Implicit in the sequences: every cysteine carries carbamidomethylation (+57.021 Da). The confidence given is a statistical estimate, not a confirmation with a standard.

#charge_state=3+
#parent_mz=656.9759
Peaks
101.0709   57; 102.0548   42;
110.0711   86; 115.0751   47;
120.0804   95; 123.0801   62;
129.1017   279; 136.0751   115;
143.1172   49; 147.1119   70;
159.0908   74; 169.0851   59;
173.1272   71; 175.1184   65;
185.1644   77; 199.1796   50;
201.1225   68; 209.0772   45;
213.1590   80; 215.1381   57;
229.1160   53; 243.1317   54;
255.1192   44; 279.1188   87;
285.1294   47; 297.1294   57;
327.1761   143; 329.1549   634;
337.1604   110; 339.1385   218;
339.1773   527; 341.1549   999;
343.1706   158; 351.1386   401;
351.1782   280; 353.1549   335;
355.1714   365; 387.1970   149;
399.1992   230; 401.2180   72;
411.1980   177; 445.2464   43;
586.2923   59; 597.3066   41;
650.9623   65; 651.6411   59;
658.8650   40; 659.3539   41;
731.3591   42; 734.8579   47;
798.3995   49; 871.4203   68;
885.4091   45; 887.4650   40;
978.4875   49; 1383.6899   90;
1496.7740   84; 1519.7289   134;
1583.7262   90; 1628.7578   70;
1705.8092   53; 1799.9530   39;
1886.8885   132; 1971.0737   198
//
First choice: QAWDQM(ox)M(ox)STLKELEAR (prob. 90%)
Calculated monoisotopic mass: 1967.9081 Da
Mass error: -1.1 ppm
Explained intensity: 9%
Cleavages seen: 5 of 15
Observed mass: 1967.906 Da
Order taken from the database: Q1-A2, Q5-M6, M7-A15
Assignments: y13-CH4SO at 1519.7289, y13 at 1583.7262, immonium W at 159.0908, y1 at 175.1184, precursor-H2O^3 at 650.9623, a1 at 101.0709, y14-CH4SO at 1705.8092, y12^2 at 734.8579, y14^2 at 885.4091, immonium E at 102.0548, y10^2 at 597.3066

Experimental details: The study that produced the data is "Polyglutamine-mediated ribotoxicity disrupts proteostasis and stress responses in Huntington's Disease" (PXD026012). Species in the dataset: Homo sapiens and Mus musculus. The sample: method: HCD, Orbitrap MS/MS peak list (MaxQuant). Proteolysis was carried out with trypsin. Fragment peaks have been charge-reduced to 1+ wherever their charge could be determined.